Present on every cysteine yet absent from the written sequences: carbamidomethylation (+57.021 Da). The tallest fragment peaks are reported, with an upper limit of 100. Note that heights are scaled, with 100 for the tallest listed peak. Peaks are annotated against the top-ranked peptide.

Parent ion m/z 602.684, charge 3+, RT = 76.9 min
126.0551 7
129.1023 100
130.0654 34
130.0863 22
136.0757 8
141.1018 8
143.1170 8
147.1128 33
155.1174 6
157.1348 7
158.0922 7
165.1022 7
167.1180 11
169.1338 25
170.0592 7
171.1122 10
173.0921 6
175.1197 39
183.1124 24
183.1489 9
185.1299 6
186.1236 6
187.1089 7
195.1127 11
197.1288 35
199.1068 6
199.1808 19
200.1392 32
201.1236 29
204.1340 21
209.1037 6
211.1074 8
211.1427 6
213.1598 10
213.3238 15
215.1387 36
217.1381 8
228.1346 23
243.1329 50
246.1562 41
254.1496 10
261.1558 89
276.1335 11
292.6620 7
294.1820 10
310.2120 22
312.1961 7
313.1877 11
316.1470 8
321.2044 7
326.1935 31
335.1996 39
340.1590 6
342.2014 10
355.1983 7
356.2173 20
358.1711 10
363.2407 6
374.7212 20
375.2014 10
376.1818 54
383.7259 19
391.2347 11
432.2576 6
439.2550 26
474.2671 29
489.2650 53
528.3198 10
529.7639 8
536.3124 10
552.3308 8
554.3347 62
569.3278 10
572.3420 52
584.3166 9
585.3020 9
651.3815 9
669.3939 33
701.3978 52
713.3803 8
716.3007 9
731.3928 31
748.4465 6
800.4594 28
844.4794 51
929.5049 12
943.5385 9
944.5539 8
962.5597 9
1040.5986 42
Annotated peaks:
  147.11 y1
  204.13 y2
  261.16 y3
  376.18 y4
  489.27 y5
  943.54 y9
  1040.60 y10
  569.33 y11^2
  200.14 b2
  572.34 b6
  669.39 b7
  335.20 b7^2
  383.73 b8^2
  129.10 y1-H2O
  130.09 y1-NH3
  186.12 y2-H2O
  187.11 y2-NH3
  358.17 y4-H2O
  183.11 b2-NH3
  554.33 b6-H2O
  651.38 b7-H2O
  326.19 b7-H2O^2
  374.72 b8-H2O^2
  342.20 internal-LEV
  356.22 internal-LLE
Likeliest peptide: AKGTLTPPPLLEVIDGGK
Est. probability: 99%
Modifications: none
Formula: C82H140N20O25
Calculated monoisotopic mass: 1805.0299 Da
Bonds covered: 10 of 17
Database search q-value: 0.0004
Order not fixed by the main ion series: A1-K2, G3-T6, L10-V13

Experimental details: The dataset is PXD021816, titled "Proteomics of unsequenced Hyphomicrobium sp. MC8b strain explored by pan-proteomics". The material is from Hyphomicrobium sp. MC8b. Recorded for this sample: strain: MC8b; material: cells; medium: mineral minimal medium; time: exponential phase; genome: PRJEB40967. The proteins were cleaved with trypsin. Acquired on Q Exactive HF.